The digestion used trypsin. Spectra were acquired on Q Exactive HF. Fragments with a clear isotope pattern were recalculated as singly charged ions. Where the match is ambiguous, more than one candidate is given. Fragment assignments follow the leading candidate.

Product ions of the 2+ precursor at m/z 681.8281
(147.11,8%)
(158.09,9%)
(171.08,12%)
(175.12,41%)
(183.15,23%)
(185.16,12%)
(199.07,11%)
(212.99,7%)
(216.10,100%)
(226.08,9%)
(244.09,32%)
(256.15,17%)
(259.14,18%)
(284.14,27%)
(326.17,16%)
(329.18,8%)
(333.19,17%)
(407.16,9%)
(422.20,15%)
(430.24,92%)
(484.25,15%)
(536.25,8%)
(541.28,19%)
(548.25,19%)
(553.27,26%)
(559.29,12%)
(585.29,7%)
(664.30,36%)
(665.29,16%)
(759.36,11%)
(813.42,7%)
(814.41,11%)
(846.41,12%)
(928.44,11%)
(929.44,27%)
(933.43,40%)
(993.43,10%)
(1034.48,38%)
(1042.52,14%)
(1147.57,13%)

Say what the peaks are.
147.11 (y1), 199.07 (b2-NH3), 216.10 (b2), 329.18 (b3), 333.19 (y2), 430.24 (y3), 541.28 (y4-H2O), 559.29 (y4), 759.36 (y6), 846.41 (y7), 1034.48 (y9), 1147.57 (y10)

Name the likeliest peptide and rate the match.
TNLTSSAEEPWK
Match probability: 0.99

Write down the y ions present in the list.
y1, y2, y3, y4, y6, y7, y9 and y10.

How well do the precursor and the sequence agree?
The expected m/z is 681.8304, making the error -3.4 ppm.

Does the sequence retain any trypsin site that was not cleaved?
Count: 0.